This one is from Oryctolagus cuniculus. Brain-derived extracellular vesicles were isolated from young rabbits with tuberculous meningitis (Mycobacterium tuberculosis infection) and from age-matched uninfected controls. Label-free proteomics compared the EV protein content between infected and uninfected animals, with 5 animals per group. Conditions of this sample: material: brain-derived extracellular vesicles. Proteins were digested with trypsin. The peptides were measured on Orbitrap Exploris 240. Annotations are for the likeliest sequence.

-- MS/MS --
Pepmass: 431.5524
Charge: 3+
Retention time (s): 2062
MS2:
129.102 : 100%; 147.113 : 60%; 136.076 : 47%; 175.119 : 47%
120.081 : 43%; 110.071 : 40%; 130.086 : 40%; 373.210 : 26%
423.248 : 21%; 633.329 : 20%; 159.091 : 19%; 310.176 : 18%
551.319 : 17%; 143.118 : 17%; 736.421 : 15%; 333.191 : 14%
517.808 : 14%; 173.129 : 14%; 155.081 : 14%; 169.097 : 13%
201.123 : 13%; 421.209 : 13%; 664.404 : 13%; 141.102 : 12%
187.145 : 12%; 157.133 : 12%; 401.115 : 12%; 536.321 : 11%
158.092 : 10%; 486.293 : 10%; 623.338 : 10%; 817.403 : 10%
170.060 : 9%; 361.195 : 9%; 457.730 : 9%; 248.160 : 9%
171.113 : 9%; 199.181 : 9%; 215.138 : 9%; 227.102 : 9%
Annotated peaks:
| m/z | ion |
|---|---|
| 147.113 | y1 |
| 333.191 | y2 |
| 817.403 | y6 |
| 457.730 | y7 2+ |
| 129.102 | y1-H2O |
| 130.086 | y1-NH3 |
| 110.071 | imm H |
| 120.081 | imm F |
| 136.076 | imm Y |
| 159.091 | imm W |
Possible sequences: {"KYSPAEFHWK": "90%"}
Mods: none | Chemical formula: C63H85N15O15 | Monoisotopic mass: 1291.6350 Da | Precursor mass error: +0.3 ppm | Intensity explained: 47% | Bonds covered: 4 of 9 | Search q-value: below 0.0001 | Source protein: Calsyntenin-1 (CLSTN1, A0A5F9CJE1) | Species: Oryctolagus cuniculus | Observed mass: 1291.635 Da